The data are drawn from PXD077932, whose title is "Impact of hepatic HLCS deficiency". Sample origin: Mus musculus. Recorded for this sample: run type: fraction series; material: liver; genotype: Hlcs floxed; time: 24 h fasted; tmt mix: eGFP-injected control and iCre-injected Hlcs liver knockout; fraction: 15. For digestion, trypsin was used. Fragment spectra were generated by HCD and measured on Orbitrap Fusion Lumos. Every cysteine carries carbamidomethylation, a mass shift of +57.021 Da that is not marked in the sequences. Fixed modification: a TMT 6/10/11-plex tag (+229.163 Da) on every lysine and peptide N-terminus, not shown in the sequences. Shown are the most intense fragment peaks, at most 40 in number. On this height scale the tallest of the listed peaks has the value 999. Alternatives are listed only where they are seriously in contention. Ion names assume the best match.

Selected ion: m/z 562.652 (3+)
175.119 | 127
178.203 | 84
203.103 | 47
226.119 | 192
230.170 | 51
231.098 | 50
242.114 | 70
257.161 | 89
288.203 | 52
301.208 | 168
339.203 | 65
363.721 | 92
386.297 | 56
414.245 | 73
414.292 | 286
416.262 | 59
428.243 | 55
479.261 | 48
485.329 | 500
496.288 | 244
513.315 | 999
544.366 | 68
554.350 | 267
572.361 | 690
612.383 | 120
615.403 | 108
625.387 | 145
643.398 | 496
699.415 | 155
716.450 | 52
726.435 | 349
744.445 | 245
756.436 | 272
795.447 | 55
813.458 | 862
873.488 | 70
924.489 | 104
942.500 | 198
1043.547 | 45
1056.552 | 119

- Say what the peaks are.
  * 513.32 = y4
* 813.46 = y8
* 572.36 = b4
* 485.33 = b3
* 643.40 = b5
* 726.44 = b6-H2O
* 414.29 = b2
* 756.44 = y7
* 554.35 = b4-H2O
* 744.45 = b6
* 496.29 = y4-NH3
* 942.50 = y9
* 226.12 = internal PQ
* 301.21 = b1
* 699.42 = y6
* 625.39 = b5-H2O
* 175.12 = y1
* 612.38 = y5
* 1056.55 = b10-H2O
* 615.40 = a5
* 924.49 = y9-H2O
* 257.16 = y4++
* 873.49 = b7
* 544.37 = a4
* 339.20 = internal PQI
* 416.26 = y3
* 386.30 = a2
* 795.45 = y8-H2O
* 288.20 = y2
* 716.45 = a6
* 230.17 = cleaved tag
* 231.10 = internal TE
* 203.10 = internal TE-CO
* 1043.55 = y10

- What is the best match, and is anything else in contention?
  {"AIASATEGGSVPQIR": "almost certain, 99%"}

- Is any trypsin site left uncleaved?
  It has none.